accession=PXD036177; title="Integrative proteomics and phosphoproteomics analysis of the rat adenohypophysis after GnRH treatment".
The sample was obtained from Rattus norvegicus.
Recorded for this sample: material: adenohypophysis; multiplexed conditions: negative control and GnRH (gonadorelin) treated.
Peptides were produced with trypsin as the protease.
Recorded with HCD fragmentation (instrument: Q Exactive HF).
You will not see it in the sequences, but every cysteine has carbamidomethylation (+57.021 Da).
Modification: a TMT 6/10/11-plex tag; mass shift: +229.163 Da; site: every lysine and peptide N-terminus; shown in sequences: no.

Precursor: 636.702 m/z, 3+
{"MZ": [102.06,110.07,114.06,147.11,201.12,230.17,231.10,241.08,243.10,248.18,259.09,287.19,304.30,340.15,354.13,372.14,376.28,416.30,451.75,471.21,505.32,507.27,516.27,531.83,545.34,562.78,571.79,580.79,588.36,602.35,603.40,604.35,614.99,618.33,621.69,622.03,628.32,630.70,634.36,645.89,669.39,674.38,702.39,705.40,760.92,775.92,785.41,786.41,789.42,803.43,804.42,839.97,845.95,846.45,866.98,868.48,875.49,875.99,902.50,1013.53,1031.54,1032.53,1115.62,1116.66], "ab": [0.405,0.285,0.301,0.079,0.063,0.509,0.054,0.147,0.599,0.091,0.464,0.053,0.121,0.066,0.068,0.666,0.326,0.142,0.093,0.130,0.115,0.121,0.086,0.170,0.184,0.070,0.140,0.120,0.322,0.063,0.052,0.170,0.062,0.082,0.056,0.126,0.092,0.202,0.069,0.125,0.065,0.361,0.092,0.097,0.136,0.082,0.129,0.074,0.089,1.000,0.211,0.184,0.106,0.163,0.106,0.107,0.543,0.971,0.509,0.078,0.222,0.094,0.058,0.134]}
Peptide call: GTTEVEKAEEK (confidence 0.90)
PTMs: only the fixed ones
Monoisotopic mass: 1907.0820 Da
Backbone bonds with an ion: 7 of 10
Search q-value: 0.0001
Source protein: Chromodomain-helicase-DNA-binding protein 4 (Chd4, E9PU01)
Protein's organism: Rattus norvegicus
Identified fragments: 102.06 is imm E; 230.17 is intact tag; 287.19 is b1; 376.28 is y1; 505.32 is y2; 531.83 is y5 2+; 602.35 is b7 2+; 618.33 is b4; 630.70 is prec-H2O 3+; 634.36 is y3; 645.89 is y7 2+; 702.39 is b9 2+; 705.40 is y4; 846.45 is b6